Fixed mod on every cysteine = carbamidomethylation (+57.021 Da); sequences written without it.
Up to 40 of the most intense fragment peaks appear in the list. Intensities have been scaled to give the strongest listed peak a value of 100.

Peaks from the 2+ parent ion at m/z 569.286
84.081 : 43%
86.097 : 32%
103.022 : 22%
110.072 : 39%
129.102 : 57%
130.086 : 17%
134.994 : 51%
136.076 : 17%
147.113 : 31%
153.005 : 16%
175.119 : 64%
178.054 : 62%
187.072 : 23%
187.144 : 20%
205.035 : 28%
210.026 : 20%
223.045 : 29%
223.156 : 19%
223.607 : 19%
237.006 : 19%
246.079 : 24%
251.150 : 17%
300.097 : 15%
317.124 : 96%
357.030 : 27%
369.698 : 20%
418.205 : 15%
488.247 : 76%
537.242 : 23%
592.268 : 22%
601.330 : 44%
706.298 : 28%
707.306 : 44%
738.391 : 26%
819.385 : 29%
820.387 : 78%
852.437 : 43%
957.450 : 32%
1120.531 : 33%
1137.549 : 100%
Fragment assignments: 86.097 [imm(L/I)]; 110.072 [imm(H)]; 175.119 [y1]; 187.072 [b2]; 369.698 [y6^2]; 418.205 [y7-NH3^2]; 488.247 [y4]; 537.242 [b5]; 601.330 [y5]; 738.391 [y6]; 852.437 [y7]
Peptide matches:
1. GEVNHISPER (confidence 0.99)
Modifications: none; Formula: C47H76N16O17; Monoisotopic mass: 1136.5574 Da; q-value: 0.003; Source protein: tRNA-dihydrouridine(47) synthase [NAD(P)(+)] (DUS3, Q06053); Residues: 187-196; Species: Saccharomyces cerevisiae; Precursor neutral mass: 1136.557 Da; Residues the ladder does not order: G1-E2, S7-E9

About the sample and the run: The study's record names Chlamydomonas reinhardtii and Saccharomyces cerevisiae. Conditions of this sample: material: cell lysate; medium: full medium with 2% glucose; extract: GFP-Trap co-immunoprecipitation, on-bead tryptic digest. Proteins were cut into peptides with trypsin. MS instrument: Q Exactive HF. Where isotope peaks gave a fragment's charge, it was converted to its singly charged m/z.